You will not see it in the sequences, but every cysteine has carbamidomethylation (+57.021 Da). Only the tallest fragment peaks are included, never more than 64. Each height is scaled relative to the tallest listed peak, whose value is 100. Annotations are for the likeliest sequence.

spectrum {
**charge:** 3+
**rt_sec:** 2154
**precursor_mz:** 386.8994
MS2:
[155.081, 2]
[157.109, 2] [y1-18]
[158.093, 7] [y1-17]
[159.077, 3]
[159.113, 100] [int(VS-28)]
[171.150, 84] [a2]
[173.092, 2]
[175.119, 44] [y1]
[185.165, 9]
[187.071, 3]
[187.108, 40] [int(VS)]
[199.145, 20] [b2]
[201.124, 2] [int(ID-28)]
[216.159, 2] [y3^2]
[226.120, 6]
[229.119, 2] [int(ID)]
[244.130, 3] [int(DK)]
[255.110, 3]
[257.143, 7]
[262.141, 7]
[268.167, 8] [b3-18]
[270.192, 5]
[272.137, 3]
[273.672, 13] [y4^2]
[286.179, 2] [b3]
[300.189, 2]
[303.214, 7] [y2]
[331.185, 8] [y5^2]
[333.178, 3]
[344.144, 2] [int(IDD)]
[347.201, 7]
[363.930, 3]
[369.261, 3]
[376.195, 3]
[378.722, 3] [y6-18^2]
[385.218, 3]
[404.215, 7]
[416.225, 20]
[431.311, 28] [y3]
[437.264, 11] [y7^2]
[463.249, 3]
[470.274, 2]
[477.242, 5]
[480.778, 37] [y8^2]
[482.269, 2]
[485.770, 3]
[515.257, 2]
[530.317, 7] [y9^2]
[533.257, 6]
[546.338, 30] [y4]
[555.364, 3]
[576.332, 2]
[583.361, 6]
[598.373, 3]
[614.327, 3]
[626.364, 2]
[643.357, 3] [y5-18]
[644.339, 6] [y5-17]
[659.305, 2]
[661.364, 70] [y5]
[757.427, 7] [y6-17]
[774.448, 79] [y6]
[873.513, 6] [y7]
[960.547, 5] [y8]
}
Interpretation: VVSVIDDKKR
How sure: 99%
Modifications: none
Formula: C50H91N15O16
Backbone bonds with an ion: 9 of 9
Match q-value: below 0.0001
Observed mass: 1157.676 Da

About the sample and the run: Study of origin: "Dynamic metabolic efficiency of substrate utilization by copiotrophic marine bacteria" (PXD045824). The study covers Alteromonas macleodii and Ruegeria pomeroyi DSS-3. Recorded for this sample: strain: DSS-3; material: cells; medium: acetate. Proteolysis was carried out with trypsin. The peptides were measured on Orbitrap Fusion.